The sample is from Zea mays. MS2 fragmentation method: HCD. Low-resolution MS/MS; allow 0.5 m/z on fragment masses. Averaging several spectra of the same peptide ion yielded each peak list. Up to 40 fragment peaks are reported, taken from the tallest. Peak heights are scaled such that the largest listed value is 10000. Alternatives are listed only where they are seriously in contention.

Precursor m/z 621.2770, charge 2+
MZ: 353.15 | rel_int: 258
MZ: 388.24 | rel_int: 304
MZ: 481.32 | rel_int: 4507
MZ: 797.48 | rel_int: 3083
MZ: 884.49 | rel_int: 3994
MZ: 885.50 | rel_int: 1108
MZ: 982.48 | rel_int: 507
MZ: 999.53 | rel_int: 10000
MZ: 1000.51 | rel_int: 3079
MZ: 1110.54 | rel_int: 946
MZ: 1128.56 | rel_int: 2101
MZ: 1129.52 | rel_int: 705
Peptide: LEDSGC[+57.0215]VGGGYK [very likely]
Mods: carbamidomethylation on C6
Molecular formula: C51H80N14O20S
Bonds covered: 5 of 11
Annotation:
MZ: 353.15 | rel_int: 258 | label: none
MZ: 388.24 | rel_int: 304 | label: none
MZ: 481.32 | rel_int: 4507 | label: y5
MZ: 797.48 | rel_int: 3083 | label: y8
MZ: 884.49 | rel_int: 3994 | label: y9
MZ: 885.50 | rel_int: 1108 | label: y9 13C
MZ: 982.48 | rel_int: 507 | label: y10-NH3
MZ: 999.53 | rel_int: 10000 | label: y10
MZ: 1000.51 | rel_int: 3079 | label: y10 13C
MZ: 1110.54 | rel_int: 946 | label: y11-H2O
MZ: 1128.56 | rel_int: 2101 | label: y11
MZ: 1129.52 | rel_int: 705 | label: y11 13C